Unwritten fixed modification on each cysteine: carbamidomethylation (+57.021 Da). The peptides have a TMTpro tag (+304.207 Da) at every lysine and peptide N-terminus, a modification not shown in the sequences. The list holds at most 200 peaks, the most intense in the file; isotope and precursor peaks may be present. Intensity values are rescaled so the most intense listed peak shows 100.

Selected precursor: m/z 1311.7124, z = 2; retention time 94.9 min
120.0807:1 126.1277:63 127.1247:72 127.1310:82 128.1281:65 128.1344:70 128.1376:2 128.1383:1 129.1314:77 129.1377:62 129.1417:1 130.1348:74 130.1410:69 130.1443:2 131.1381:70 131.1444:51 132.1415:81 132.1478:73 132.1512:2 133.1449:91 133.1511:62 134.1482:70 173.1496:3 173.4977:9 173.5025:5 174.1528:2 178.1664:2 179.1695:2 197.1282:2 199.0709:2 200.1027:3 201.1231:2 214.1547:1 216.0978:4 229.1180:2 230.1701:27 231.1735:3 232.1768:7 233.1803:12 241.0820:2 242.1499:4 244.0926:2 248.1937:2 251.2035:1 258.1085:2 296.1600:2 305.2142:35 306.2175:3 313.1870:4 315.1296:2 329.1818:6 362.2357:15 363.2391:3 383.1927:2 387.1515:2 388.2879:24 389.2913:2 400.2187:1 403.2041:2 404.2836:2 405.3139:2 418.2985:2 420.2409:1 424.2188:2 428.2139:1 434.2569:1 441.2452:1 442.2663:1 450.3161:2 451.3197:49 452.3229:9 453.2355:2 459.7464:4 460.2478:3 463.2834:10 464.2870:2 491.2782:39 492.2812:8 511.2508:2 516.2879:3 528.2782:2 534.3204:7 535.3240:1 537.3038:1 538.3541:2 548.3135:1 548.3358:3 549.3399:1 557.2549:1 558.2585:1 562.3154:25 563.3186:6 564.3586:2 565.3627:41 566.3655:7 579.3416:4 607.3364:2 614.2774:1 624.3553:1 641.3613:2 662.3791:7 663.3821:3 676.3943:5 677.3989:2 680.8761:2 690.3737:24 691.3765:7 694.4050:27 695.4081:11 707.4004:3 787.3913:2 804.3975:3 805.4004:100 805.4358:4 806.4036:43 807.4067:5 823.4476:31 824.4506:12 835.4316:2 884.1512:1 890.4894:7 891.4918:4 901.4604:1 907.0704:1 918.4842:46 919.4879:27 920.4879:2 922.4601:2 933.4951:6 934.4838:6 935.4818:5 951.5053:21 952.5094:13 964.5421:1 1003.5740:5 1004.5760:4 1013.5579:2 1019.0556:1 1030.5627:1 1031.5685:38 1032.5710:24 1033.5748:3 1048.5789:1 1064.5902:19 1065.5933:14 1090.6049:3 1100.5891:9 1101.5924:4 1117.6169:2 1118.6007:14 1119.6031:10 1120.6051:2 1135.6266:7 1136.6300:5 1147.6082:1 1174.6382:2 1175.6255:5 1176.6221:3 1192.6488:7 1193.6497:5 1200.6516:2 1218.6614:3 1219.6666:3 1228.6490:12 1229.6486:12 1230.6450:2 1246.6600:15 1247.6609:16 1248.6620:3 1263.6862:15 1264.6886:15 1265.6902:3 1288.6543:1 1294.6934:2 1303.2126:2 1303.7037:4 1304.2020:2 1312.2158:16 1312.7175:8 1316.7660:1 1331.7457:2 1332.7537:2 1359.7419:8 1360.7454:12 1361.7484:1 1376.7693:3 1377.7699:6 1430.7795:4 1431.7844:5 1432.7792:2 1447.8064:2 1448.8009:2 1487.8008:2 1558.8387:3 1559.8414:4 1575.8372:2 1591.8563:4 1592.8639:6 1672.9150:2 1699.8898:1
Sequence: GEAQDLLSQIAQLQEENK
Match probability: 99%
Error: -2.1 ppm
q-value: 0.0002
Measured neutral mass: 2621.410 Da
Stretches of unproven order: none
Ions assigned: 805.4004 b5, 133.1449 reporter, 127.1310 reporter, 132.1415 reporter, 129.1314 reporter, 130.1348 reporter, 132.1478 reporter, 127.1247 reporter, 134.1482 reporter, 131.1381 reporter, 128.1344 reporter, 130.1410 reporter, 128.1281 reporter, 126.1277 reporter, 133.1511 reporter, 129.1377 reporter, 131.1444 reporter, 451.3197 y1, 918.4842 b6, 806.4036 b5 M+1, 565.3627 y2, 491.2782 b2, 1031.5685 b7, 305.2142 cleaved tag, 823.4476 y4, 919.4879 b6 M+1, 694.4050 y3, 562.3154 b3, 1032.5710 b7 M+1, 690.3737 b4, 951.5053 y5, 1064.5902 y6, 1247.6609 b9 M+1, 1246.6600 b9, 1263.6862 y8, 362.2357 b1, 1264.6886 y8 M+1, 1065.5933 y6 M+1, 1118.6007 b8, 952.5094 y5 M+1, 1360.7454 b10 M+1, 1228.6490 b9-H2O, 1229.6486 b9-H2O M+1, 824.4506 y4 M+1, 695.4081 y3 M+1, 463.2834 a2, 1119.6031 b8 M+1, 452.3229 y1 M+1, 1100.5891 b8-H2O, 1359.7419 b10, 492.2812 b2 M+1, 566.3655 y2 M+1, 534.3204 a3, 691.3765 b4 M+1, 890.4894 a6, 1192.6488 y7, 662.3791 a4, 1592.8639 y11 M+1, 934.4838 y5-NH3, 933.4951 y5-H2O, 563.3186 b3 M+1, 329.1818 int. LSQ, 1175.6255 y7-NH3, 1193.6497 y7 M+1, 676.3943 y3-H2O, 1431.7844 b11 M+1, 1003.5740 a7, 935.4818 y5-NH3 M+1, 807.4067 b5 M+2, 891.4918 a6 M+1, 313.1870 int. QIA, 216.0978 int. SQ, 1591.8563 y11, 1430.7795 b11, 1303.7037 precursor-NH3²⁺ M+1, 805.4358 y4-H2O, 1101.5924 b8-H2O M+1, 1559.8414 b12 M+1, 1004.5760 a7 M+1, 242.1499 int. QI, 1090.6049 a8, 1176.6221 y7-NH3 M+1, 1033.5748 b7 M+2, 1265.6902 y8 M+2, 1376.7693 y9, 200.1027 int. AQ, 548.3358 y2-NH3, 663.3821 a4 M+1, 1558.8387 b12, 1248.6620 b9 M+2, 1218.6614 a9, 306.2175 cleaved tag M+1, 363.2391 b1 M+1, 1219.6666 a9 M+1, 1303.2126 precursor-NH3²⁺, 1174.6382 y7-H2O, 920.4879 b6 M+2, 258.1085 int. QE, 1332.7537 a10 M+1, 1230.6450 b9-H2O M+2, 130.1443 reporter, 387.1515 int. QEE, 132.1512 reporter, 1331.7457 a10, 1304.2020 precursor-NH3²⁺ M+2, 1432.7792 b11 M+2, 1120.6051 b8 M+2, 1487.8008 y10-NH3, 787.3913 b5-H2O, 464.2870 a2 M+1, 128.1376 reporter, 677.3989 y3-H2O M+1, 1013.5579 b7-H2O, 315.1296 int. AQD, 229.1180 int. DL, 201.1231 int. LS, 244.0926 int. QD, 1361.7484 b10 M+2, 441.2452 int. QIAQ, 535.3240 a3 M+1, 428.2139 int. AQDL, 549.3399 y2-NH3 M+1, 128.1383 reporter, 400.2187 int. SQIA, 442.2663 int. LLSQ, 214.1547 int. QI-CO, 129.1417 reporter, 901.4604 b6-NH3

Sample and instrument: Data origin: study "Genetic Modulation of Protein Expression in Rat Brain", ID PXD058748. Sample origin: Rattus norvegicus. enzyme=trypsin. Acquisition details: instrument Orbitrap Fusion, fragmentation HCD.